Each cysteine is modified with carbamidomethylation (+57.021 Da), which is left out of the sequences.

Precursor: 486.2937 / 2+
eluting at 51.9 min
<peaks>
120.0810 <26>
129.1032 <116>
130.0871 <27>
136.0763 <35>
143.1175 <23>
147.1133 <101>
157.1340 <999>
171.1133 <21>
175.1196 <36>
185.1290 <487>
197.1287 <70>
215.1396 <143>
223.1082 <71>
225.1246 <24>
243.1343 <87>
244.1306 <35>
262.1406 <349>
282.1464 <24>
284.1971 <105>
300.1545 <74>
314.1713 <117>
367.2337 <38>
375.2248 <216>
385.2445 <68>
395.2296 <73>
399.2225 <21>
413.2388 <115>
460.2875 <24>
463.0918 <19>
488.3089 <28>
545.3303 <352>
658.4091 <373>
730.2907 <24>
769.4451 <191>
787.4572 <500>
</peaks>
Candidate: ALEIGLIDK
Match confidence: near certain, 99%
Also possible: none close
Mods: none; Formula: C44H78N10O14; Mass error: +3.0 ppm; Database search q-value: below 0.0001; Source protein: Transcriptional regulator, GntR family (BruAb2_0791, Q577J9); Organism: Brucella abortus
Peak labels: y1 +K at 147.1133, y2 +D at 262.1406, y3 +I at 375.2248, y4 +L at 488.3089, y5 +G at 545.3303, y6 +I at 658.4091, y7 +E at 787.4572, b2 +AL at 185.1290, b3 +E at 314.1713, y1-H2O at 129.1032, y1-NH3 at 130.0871, y2-H2O at 244.1306, y7-H2O at 769.4451, a2 at 157.1340, internal IG-CO at 143.1175, internal IG at 171.1133, internal LE-CO at 215.1396, internal LE-H2O at 225.1246, internal LE at 243.1343, internal EIG-H2O at 282.1464, internal IGL at 284.1971, internal EIG at 300.1545, internal GLID at 399.2225, internal LEIG at 413.2388

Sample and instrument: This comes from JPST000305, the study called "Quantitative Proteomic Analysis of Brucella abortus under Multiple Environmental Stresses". The material is from Brucella abortus. Peptides were generated by digestion with trypsin. Instrument for these spectra: Q Exactive.